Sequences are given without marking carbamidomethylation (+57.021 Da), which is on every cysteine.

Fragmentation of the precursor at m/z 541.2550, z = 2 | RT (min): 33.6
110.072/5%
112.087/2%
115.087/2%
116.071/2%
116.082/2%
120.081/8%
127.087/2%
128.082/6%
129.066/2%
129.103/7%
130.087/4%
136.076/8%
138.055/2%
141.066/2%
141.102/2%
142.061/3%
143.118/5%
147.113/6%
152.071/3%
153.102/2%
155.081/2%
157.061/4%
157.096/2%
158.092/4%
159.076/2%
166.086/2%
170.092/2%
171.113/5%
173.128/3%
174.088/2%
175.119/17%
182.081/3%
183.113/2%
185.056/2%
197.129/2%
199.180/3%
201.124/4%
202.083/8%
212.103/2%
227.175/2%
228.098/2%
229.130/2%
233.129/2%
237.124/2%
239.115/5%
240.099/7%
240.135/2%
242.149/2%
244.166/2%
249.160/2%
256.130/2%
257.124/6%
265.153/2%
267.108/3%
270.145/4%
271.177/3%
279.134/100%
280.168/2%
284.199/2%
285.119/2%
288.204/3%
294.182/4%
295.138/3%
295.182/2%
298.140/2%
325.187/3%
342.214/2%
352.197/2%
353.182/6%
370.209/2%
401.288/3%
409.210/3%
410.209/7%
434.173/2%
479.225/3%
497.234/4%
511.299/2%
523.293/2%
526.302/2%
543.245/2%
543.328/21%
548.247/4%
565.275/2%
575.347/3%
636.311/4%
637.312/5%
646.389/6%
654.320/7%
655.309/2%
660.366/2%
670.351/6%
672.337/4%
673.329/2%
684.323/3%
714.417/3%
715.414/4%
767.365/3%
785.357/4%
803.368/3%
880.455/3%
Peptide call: QQIGSSAMPY, probability 99%
PTMs: none | Molecular formula: C46H72N12O16S | Theoretical neutral mass: 1080.4910 Da | Precursor mass error: +4.1 ppm | Share of listed intensity explained: 37% | Bonds covered: 5 of 9 | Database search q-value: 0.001 | Order not shown by the fragments: G4-A7
Explained peaks: {"y2": 279.134, "imm. Y": 136.076, "b7-H2O": 654.320, "b2-NH3": 240.099, "b3-NH3": 353.182, "b2": 257.124, "b2-H2O": 239.115, "b7": 672.337, "b5-NH3": 497.234, "b8-H2O": 785.357, "y1": 182.081, "b8": 803.368, "b3-H2O": 352.197, "b3": 370.209, "a2": 229.130, "b7-NH3": 655.309, "a3": 342.214}

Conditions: The sample analysed here came from Homo sapiens. Experimental condition: strain: BT-549; material: cells; genotype: Flag-STING expression; treatment: anti-Flag immunoprecipitation. The protease used was trypsin. Spectra were recorded on LTQ Orbitrap Elite using HCD fragmentation.